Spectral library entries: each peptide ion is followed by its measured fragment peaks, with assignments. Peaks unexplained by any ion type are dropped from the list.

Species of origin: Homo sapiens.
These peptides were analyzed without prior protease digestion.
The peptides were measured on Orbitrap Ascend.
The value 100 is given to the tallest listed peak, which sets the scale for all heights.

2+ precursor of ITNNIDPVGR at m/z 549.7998
175.119 6% y1+
187.144 10% a2+
197.128 5% b2-H2O+
215.139 5% b2+
216.098 8% int. TN
229.094 3% int. NN
232.141 4% y2+
311.170 2% b3-H2O+
330.141 3% int. TNN
331.210 3% y3+
342.179 3% int. NNI
410.251 4% y4-H2O+
426.199 3% b4-NH3+
428.262 100% y4+
443.226 4% b4+
543.289 34% y5+
Confidence: 0.99

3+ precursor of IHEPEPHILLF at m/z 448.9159
110.071 6% imm H
120.081 52% imm F
166.087 27% y1+
207.124 2% int. PH-CO
223.155 2% a2+
235.119 3% int. PH
251.150 14% b2+
267.109 1% int. HE
279.170 1% y2+
324.156 1% int. PEP
348.203 2% int. PHI
380.193 14% b3+
461.215 2% int. PEPH
461.287 3% int. PHIL
574.299 2% int. PEPHI
574.371 2% int. PHILL
606.289 7% b5+
685.327 2% b6-H2O+
687.384 5% int. PEPHIL
703.342 7% b6+
812.407 24% a7+
822.390 2% b7-H2O+
840.401 100% b7+
925.487 10% a8+
935.472 1% b8-H2O+
953.485 60% b8+
1038.574 5% a9+
1048.561 1% b9-H2O+
1066.572 30% b9+
1179.654 4% b10+
Confidence: 0.99

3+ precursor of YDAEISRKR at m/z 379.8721
136.076 46% imm Y
158.093 1% y1-NH3+
159.077 3% int. DA-CO
173.092 2% int. AE-CO
175.119 12% y1+
187.071 2% int. DA
201.087 1% int. AE
251.103 4% a2+
279.097 3% b2+
303.214 1% y2+
316.114 2% int. DAE
421.253 2% y7-H2O++
485.321 1% int. ISRK
529.323 6% y4-NH3+
546.347 1% y4+
642.405 8% y5-NH3+
659.431 12% y5+
770.462 2% y6-H2O+
771.451 3% y6-NH3+
788.473 7% y6+
842.486 9% y7-NH3+
859.511 76% y7+
974.537 100% y8+
Confidence: 0.99

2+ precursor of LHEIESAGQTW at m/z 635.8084
159.092 22% imm W
205.097 47% y1+
251.151 53% b2+
288.135 11% y2-H2O+
306.146 85% y2+
380.193 41% b3+
419.208 8% b8++
493.278 19% b4+
509.238 8% int. HEIE
524.761 9% b10-H2O++
533.763 17% b10++
570.257 12% y10-H2O++
622.321 33% b5+
709.354 20% b6+
762.381 32% b7-H2O+
780.390 36% b7+
837.412 38% b8+
891.415 9% y8+
947.469 24% b9-H2O+
965.473 100% b9+
1048.512 17% b10-H2O+
1066.520 58% b10+
Confidence: 0.99

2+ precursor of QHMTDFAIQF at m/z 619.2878
110.071 1% imm H
120.081 9% imm F
166.087 7% y1+
242.150 7% int. IQ
248.115 2% b2-H2O+
249.098 5% b2-NH3+
266.126 2% b2+
276.135 36% y2-H2O+
277.119 26% y2-NH3+
294.145 11% y2+
390.202 1% y3-NH3+
397.167 4% b3+
407.229 1% y3+
481.185 2% b4-NH3+
485.182 2% int. HMTD
595.230 5% b5-H2O+
596.215 7% b5-NH3+
613.239 3% b5+
742.301 4% b6-H2O+
743.283 12% b6-NH3+
760.310 17% b6+
803.351 9% a7+
813.334 15% b7-H2O+
814.321 25% b7-NH3+
831.346 100% b7+
916.435 4% a8+
926.423 10% b8-H2O+
927.408 6% b8-NH3+
944.431 37% b8+
1072.492 3% b9+
Confidence: 0.99

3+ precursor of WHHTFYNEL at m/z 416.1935
110.071 12% imm H
120.081 31% imm F
132.102 29% y1+
136.076 100% imm Y
159.092 44% imm W
226.083 20% int. NE-H2O
239.114 8% int. HT
243.134 11% y2-H2O+
244.093 7% int. NE
275.125 11% int. HH
278.114 19% int. YN
324.146 33% b2+
461.205 24% b3+
544.241 8% b4-H2O+
562.253 19% b4+
681.328 36% a5+
691.310 35% b5-H2O+
709.322 51% b5+
844.390 37% a6+
854.377 19% b6-H2O+
872.385 55% b6+
958.433 14% a7+
968.412 6% b7-H2O+
969.407 28% b7-NH3+
986.427 64% b7+
1097.464 20% b8-H2O+
1115.465 6% b8+
Confidence: 0.99